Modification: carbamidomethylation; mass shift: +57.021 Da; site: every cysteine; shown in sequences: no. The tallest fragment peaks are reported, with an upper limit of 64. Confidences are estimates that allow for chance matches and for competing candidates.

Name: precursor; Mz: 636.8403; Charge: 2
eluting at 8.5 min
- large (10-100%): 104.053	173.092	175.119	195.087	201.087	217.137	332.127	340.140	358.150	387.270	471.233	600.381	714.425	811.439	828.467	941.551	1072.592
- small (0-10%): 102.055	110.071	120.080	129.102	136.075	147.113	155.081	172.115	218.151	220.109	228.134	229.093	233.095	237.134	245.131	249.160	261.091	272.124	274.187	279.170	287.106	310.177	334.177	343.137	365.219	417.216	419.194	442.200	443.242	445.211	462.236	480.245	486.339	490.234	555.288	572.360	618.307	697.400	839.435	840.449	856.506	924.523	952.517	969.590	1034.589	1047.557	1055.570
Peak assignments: 175.119 y1, 274.187 y2, 387.270 y3, 486.339 y4, 600.381 y5, 714.425 y6, 828.467 y7, 941.551 y8, 1072.592 y9, 201.087 b2, 332.127 b3, 445.211 b4, 697.400 y6-NH3, 811.439 y7-NH3, 924.523 y8-NH3, 1055.570 y9-NH3, 173.092 a2, 417.216 a4, 217.137 int. MI-CO, 228.134 int. IN, 229.093 int. NN, 233.095 int. EM-CO, 245.131 int. MI, 261.091 int. EM, 343.137 int. NNN, 442.200 int. NNNV, 102.055 imm E, 104.053 imm M
Sequences that fit: {"AEMINNNVIVR": "99%"}
Calculated monoisotopic mass: 1271.6656 Da | Error: +0.3 ppm | Backbone bonds with an ion: 9 of 10 | Neutral mass: 1271.666 Da

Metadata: Digestion enzyme: trypsin. The spectra were recorded on Orbitrap Fusion Lumos.